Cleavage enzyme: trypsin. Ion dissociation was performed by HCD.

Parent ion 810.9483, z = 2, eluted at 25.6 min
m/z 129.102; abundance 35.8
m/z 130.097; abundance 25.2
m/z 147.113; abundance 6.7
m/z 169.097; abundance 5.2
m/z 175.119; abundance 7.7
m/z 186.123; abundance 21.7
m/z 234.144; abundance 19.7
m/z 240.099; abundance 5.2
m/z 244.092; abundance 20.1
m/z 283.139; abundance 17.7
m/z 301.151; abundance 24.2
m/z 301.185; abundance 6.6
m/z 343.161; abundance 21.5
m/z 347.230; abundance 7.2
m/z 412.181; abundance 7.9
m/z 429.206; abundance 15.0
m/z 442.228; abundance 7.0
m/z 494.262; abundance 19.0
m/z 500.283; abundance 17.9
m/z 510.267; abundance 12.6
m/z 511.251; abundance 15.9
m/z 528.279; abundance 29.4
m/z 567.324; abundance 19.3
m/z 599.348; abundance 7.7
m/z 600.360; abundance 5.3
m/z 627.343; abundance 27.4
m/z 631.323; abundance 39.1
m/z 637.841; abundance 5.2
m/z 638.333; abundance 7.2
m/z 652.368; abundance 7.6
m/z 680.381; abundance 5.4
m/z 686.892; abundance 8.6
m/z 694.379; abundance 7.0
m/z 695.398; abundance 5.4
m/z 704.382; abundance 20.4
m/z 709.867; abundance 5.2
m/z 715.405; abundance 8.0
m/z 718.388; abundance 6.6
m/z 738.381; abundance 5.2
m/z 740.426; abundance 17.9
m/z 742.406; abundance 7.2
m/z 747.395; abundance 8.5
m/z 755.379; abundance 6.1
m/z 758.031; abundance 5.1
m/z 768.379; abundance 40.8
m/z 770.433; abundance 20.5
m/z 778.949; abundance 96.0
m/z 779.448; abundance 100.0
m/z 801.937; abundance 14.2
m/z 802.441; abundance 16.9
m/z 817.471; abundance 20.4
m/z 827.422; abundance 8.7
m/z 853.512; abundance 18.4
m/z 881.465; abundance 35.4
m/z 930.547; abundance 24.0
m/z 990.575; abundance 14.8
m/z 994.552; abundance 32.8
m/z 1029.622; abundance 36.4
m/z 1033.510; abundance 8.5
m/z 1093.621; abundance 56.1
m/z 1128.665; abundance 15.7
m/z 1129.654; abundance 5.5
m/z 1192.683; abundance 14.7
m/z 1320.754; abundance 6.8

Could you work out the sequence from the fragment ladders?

Neutral precursor mass: 1619.882 Da, from m/z 810.9483 at charge 2+.

y ladder, read from the C-terminal end, beginning with water plus a proton (19.018):
y1 147.113: +128.095 = K
y2 234.144: +87.031 = S
y3 347.230: +113.086 = L/I
y4 494.262: +147.032 = M(+15.99)
y5 631.323: +137.061 = H
y6 768.379: +137.056 = H
y7 881.465: +113.086 = L/I
y8 994.552: +113.087 = L/I
y9 1093.621: +99.069 = V
y10 1192.683: +99.062 = V
y11 1320.754: +128.071 = Q
From the last y ion to the whole peptide (MH+): 300.14 = a gap, perhaps H + Y, or N + W

Starting from a proton (1.007), the b series reads from the N-terminus:
b2 186.123: +185.116 = a gap, perhaps G + K
b3 301.151: +115.028 = D
b4 429.206: +128.055 = Q
b5 528.279: +99.073 = V
b6 627.343: +99.064 = V
b7 740.426: +113.083 = L/I
b8 853.512: +113.086 = L/I
b9 990.575: +137.063 = H

Sequence with mass gaps: <185.116>DQVVLLHHM[Oxidation]LSK. Leu and Ile weigh the same, so both are written L.

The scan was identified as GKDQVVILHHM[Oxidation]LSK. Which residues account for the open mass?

GK accounts for the 185.116 gap (calc. 185.116).
Calculated mass 1619.882 Da; observed 1619.882 Da.

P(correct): 99%
Assigned peaks: y1-H2O 129.102, y1 147.113, b2-NH3 169.097, b2 186.123, y2 234.144, internal-DQ 244.092, b3-H2O 283.139, b3 301.151, internal-DQV 343.161, y3 347.230, b4-NH3 412.181, b4 429.206, internal-DQVV 442.228, y4 494.262, a5 500.283, b5-H2O 510.267, b5-NH3 511.251, b5 528.279, y5-CH4SO 567.324, a6 599.348, b6 627.343, y5 631.323, b11 2+ 637.841, y11-NH3 2+ 652.368, b12 2+ 694.379, y6-CH4SO 704.382, y12-NH3 2+ 709.867, y12 2+ 718.388, b7 740.426, y6 768.379, precursor-CH4SO 2+ 778.949, precursor-CH4SO 2+ 13C 779.448, precursor-H2O 2+ 801.937, precursor-NH3 2+ 802.441, y7-CH4SO 817.471, b8 853.512, y7 881.465, y8-CH4SO 930.547, b9 990.575, y8 994.552, y9-CH4SO 1029.622, y9 1093.621, y10 1192.683, y11 1320.754